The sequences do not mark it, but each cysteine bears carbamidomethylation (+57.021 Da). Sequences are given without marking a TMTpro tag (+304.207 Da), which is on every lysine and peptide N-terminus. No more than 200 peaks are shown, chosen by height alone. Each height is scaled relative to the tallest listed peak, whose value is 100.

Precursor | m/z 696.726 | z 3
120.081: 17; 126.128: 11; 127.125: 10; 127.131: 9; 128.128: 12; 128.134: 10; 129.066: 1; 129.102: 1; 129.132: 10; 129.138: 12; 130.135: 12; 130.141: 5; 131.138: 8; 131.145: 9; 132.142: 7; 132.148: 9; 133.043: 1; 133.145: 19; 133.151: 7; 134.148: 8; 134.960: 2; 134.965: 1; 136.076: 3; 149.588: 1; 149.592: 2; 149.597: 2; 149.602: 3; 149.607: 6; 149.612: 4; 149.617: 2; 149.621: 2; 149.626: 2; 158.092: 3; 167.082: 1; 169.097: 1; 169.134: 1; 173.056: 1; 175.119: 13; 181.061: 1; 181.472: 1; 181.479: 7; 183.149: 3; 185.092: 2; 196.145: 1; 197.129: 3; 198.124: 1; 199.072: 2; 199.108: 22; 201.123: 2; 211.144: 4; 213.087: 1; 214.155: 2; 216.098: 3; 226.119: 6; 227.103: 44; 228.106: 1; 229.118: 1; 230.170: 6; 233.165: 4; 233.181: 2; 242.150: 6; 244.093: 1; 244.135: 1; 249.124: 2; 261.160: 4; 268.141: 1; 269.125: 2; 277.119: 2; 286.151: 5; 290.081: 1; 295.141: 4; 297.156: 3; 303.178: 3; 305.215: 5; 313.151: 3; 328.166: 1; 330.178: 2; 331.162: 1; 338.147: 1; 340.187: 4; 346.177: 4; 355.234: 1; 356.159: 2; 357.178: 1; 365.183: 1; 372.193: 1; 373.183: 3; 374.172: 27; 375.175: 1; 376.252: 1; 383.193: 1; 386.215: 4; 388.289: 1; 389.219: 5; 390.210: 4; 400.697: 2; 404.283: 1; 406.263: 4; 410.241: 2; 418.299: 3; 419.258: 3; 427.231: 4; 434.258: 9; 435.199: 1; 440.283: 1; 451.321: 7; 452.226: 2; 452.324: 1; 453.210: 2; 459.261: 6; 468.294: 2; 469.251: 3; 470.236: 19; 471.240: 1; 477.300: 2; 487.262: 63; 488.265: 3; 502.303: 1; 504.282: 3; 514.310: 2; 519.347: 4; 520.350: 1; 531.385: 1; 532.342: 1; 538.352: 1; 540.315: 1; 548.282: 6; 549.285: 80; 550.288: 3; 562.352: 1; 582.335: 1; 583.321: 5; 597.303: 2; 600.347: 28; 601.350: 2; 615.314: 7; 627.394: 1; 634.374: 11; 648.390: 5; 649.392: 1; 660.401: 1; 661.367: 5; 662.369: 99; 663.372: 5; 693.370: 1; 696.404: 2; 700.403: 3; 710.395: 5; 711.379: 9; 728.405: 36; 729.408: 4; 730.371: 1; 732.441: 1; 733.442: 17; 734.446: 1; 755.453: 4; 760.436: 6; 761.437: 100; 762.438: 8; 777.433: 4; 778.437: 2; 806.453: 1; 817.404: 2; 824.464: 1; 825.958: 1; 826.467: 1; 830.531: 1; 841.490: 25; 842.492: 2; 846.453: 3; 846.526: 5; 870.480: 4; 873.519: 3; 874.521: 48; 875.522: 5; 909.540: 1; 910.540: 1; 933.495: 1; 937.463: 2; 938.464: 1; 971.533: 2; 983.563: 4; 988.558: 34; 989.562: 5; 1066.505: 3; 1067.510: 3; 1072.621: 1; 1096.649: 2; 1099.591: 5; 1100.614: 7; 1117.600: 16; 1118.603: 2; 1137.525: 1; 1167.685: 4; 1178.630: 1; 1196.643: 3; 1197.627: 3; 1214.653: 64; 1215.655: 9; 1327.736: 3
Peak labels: 175.12 y1 +R, 303.18 y2 +Q, 390.21 y3 +S, 487.26 y4 +P, 244.14 y4 2+, 600.35 y5 +L, 728.41 y6 +Q, 841.49 y7 +L, 988.56 y8 +F, 1117.60 y9 +E, 1214.65 y10 +P, 1327.74 y11 +L, 434.26 b1 +E, 549.29 b2 +D, 662.37 b3 +L, 761.44 b4 +V, 874.52 b5 +L, 1100.61 b7 +PE, 158.09 y1-NH3, 286.15 y2-NH3, 373.18 y3-NH3, 469.25 y4-H2O, 470.24 y4-NH3, 582.34 y5-H2O, 583.32 y5-NH3, 710.40 y6-H2O, 711.38 y6-NH3, 824.46 y7-NH3, 971.53 y8-NH3, 1099.59 y9-H2O, 1196.64 y10-H2O, 1197.63 y10-NH3, 406.26 a1, 634.37 a3, 733.44 a4, 846.53 a5, 1072.62 a7, 167.08 int(PS-H2O), 183.15 int(LP-CO), 185.09 int(PS), 199.11 int(PE-CO), 201.12 int(DL-CO), 211.14 int(LP), 214.16 int(LQ-CO), 216.10 int(SQ), 227.10 int(PE), 229.12 int(DL), 233.17 int(FL-CO), 242.15 int(LQ), 249.12 int(EF-CO), 261.16 int(FL), 277.12 int(EF), 295.14 int(PSQ-H2O), 313.15 int(PSQ), 340.19 int(LPE), 355.23 int(LQL), 356.16 int(PEF-H2O), 374.17 int(PEF), 389.22 int(FLQ), 502.30 int(FLQL), 615.31 int(PEFLQ), 120.08 F immonium, 305.22 tag ion, 126.13 reporter ion, 127.13 reporter ion, 127.13 reporter ion, 128.13 reporter ion, 128.13 reporter ion, 129.13 reporter ion, 129.14 reporter ion, 130.14 reporter ion, 130.14 reporter ion, 131.14 reporter ion, 131.15 reporter ion, 132.14 reporter ion, 132.15 reporter ion, 133.15 reporter ion, 133.15 reporter ion, 134.15 reporter ion, 228.11 int(PE) M+1, 375.18 int(PEF) M+1, 471.24 y4-NH3 M+1, 488.27 y4 M+1, 550.29 b2 M+1, 601.35 y5 M+1, 663.37 b3 M+1, 729.41 y6 M+1, 734.45 a4 M+1, 762.44 b4 M+1, 842.49 y7 M+1, 875.52 b5 M+1, 989.56 y8 M+1, 1118.60 y9 M+1, 1215.66 y10 M+1
ID: EDLVLPEFLQLPSQR
Estimated confidence: almost certain
Modified residues: only the fixed ones
Calculated mass: 2087.1587 Da
Share of listed intensity explained: 83%
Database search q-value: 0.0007
Organism: Mus musculus
Neutral mass: 2087.156 Da

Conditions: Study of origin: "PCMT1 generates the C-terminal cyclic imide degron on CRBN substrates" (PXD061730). Organisms in this study: Homo sapiens and Mus musculus. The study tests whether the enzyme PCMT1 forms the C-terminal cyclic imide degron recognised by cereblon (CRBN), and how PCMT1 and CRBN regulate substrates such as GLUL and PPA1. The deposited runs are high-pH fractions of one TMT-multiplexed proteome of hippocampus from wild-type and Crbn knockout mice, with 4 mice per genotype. The proteins underwent trypsin digestion. The spectra come from Orbitrap Eclipse, and fragmentation was by HCD.